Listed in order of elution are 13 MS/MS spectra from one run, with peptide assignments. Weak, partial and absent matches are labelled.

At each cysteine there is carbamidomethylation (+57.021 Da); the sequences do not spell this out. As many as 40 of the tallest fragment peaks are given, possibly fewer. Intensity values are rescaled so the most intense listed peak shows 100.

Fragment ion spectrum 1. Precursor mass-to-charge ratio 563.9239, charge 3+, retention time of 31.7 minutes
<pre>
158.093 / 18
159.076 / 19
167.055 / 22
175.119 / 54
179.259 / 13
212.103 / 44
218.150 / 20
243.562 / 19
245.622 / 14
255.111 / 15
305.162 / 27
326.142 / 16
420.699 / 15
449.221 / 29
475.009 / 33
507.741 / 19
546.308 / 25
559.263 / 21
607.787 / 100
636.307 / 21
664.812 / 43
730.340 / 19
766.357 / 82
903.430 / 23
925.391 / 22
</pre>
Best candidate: no peptide assigned
Neutral mass: 1688.750 Da

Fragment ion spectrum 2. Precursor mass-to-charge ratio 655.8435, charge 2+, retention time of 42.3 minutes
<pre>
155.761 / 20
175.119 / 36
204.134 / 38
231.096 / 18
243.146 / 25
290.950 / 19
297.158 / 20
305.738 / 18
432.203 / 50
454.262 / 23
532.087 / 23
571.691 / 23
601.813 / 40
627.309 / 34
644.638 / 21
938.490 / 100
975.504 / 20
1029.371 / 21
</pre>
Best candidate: not identified
Neutral mass: 1309.672 Da

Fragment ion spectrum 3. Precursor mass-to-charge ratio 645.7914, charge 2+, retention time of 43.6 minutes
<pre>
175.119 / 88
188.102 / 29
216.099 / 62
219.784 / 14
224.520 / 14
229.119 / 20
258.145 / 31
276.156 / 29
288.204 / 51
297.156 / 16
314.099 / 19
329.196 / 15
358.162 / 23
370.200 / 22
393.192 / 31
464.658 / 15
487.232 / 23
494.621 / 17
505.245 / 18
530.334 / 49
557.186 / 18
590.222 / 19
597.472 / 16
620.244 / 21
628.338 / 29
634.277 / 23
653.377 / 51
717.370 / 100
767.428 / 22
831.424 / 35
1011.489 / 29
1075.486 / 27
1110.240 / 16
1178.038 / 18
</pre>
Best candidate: not identified
Neutral mass: 1289.568 Da

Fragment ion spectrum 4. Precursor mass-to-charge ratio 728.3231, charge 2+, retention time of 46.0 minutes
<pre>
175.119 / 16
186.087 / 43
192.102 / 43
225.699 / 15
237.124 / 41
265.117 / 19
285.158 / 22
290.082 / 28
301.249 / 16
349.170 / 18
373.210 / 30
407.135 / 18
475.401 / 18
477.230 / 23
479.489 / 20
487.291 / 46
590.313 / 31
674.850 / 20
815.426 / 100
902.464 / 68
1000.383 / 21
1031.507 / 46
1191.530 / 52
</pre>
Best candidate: not identified
Neutral mass: 1454.632 Da

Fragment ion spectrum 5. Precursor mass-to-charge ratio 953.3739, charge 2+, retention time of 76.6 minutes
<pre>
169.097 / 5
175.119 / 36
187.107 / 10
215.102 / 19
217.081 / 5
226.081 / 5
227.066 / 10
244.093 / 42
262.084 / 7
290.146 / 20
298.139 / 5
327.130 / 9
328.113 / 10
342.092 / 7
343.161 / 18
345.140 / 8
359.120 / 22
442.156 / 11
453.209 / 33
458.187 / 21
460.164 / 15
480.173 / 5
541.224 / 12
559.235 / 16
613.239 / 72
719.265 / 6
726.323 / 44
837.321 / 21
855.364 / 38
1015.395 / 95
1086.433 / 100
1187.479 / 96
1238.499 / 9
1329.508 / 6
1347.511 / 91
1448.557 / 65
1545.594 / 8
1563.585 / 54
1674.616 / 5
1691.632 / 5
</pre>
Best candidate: none found
Neutral mass: 1904.733 Da

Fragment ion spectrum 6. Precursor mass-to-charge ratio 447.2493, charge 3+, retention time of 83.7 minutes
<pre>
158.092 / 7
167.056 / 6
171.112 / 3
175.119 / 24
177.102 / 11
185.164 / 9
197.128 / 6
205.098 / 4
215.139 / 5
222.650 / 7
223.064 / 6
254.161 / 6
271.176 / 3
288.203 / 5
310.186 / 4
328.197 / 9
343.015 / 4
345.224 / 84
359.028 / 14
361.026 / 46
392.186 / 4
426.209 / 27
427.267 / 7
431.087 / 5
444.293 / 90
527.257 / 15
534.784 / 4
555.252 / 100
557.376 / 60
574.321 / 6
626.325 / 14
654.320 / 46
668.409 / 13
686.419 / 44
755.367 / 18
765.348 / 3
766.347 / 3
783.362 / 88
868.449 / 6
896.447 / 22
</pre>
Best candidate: unidentified
Neutral mass: 1338.726 Da

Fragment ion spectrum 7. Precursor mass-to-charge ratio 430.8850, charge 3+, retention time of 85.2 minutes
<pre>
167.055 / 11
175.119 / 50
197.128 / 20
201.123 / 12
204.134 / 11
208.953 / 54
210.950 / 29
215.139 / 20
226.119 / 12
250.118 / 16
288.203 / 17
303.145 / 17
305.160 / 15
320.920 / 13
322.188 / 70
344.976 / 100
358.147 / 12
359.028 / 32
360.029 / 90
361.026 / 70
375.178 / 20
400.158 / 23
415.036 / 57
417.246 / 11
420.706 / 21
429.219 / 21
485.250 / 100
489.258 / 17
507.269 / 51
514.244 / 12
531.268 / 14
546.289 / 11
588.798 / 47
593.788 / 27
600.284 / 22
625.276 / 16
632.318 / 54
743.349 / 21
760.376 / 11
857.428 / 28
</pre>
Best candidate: unassigned
Neutral mass: 1289.633 Da

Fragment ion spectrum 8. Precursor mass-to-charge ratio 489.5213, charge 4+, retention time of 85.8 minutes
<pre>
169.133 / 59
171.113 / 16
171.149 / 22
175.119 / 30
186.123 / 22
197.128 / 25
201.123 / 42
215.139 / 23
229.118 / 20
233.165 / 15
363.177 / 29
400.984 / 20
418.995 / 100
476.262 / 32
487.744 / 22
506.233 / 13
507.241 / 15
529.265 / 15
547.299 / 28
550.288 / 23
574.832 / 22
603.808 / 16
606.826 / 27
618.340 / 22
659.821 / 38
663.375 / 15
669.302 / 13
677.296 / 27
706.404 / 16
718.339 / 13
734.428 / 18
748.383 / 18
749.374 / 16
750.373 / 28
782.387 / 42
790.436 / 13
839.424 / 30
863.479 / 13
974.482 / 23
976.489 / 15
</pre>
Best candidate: no reliable match
Neutral mass: 1954.056 Da

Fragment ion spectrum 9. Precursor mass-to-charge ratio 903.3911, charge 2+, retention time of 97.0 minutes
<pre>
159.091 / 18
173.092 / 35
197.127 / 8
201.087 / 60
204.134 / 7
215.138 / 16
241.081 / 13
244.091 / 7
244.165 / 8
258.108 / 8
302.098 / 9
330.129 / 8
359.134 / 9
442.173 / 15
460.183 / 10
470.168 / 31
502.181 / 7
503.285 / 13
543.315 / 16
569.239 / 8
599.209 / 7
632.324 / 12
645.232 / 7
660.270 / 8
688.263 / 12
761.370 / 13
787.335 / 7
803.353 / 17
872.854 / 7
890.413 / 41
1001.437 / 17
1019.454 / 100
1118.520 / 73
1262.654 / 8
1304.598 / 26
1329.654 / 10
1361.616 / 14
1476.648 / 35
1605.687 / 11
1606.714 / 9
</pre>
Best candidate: not identified
Neutral mass: 1804.768 Da

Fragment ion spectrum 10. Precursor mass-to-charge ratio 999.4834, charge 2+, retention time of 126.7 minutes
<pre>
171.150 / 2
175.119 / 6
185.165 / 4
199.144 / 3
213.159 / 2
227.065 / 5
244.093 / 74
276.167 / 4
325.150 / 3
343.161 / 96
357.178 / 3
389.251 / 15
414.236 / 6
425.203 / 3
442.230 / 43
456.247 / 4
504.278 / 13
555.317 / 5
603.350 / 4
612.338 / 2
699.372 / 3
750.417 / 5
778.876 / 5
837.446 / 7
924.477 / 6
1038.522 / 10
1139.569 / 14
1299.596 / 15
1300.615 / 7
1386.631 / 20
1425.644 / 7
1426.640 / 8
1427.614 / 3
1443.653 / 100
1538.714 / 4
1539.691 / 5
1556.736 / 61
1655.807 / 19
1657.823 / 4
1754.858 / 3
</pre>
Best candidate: unidentified
Neutral mass: 1996.952 Da

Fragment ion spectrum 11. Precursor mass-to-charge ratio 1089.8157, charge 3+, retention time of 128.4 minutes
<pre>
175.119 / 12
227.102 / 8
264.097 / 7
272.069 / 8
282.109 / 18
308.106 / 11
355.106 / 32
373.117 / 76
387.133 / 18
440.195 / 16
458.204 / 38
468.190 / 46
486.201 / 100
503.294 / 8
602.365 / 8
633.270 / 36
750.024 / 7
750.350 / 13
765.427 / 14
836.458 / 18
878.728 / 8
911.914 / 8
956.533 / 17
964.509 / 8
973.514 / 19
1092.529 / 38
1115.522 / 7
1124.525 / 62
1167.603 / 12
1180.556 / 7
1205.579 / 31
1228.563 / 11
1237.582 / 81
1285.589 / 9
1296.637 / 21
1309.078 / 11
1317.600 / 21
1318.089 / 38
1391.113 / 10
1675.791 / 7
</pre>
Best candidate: no confident match
Neutral mass: 3266.425 Da

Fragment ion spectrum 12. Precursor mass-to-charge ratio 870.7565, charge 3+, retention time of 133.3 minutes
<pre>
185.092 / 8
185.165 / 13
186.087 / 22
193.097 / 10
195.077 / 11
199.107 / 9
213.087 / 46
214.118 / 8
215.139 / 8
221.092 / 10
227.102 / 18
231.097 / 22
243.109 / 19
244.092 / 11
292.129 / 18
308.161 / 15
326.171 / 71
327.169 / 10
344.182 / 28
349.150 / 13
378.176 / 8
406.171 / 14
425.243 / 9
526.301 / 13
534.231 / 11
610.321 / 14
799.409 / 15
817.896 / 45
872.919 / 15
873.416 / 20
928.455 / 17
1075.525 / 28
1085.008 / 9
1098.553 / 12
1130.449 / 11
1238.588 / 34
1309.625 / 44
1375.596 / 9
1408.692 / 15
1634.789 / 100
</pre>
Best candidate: no reliable match
Neutral mass: 2609.248 Da

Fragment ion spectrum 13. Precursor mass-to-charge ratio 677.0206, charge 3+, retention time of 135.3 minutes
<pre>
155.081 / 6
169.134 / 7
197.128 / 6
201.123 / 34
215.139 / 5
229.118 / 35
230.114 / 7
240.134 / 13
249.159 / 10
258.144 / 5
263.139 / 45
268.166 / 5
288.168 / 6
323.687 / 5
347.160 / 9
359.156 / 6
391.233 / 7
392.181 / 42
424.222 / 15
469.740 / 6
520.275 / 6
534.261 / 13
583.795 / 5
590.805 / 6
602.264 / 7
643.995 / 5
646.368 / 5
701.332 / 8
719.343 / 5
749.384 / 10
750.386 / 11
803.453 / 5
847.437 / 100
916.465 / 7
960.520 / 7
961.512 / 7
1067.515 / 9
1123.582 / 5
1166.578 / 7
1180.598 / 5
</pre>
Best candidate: unknown
Neutral mass: 2028.040 Da

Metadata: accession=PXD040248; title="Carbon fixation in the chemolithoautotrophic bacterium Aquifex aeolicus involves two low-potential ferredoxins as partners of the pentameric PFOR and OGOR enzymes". Material from Aquifex aeolicus was analysed. The sample: strain: VF5; material: cells; medium: SME mineral medium with thiosulfate under H2/CO2; time: late exponential phase; extract: total protein extract (5% SDS), S-Trap digestion. For digestion, trypsin was used. Instrument: Q Exactive, HCD.